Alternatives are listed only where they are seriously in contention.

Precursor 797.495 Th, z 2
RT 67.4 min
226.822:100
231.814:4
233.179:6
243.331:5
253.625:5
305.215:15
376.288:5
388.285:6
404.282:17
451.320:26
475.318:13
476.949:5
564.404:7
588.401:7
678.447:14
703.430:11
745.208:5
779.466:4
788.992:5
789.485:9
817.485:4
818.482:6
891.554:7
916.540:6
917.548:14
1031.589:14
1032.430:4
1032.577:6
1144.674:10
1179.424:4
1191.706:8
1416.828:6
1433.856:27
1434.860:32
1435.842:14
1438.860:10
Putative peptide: (+304.21)-VALDNVNIK(+304.21) - confident, 99%
PTMs: a TMTpro tag on the N-terminus and a TMTpro tag on K9
Bonds covered: 7 of 8
Labelled peaks: 305.215 = intact tag, 376.288 = a1, 404.282 = b1, 451.320 = y1, 475.318 = b2, 564.404 = y2, 588.401 = b3, 678.447 = y3, 703.430 = b4, 891.554 = y5, 916.540 = b6

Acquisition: Protease: trypsin. Acquisition was done on Orbitrap Fusion Lumos.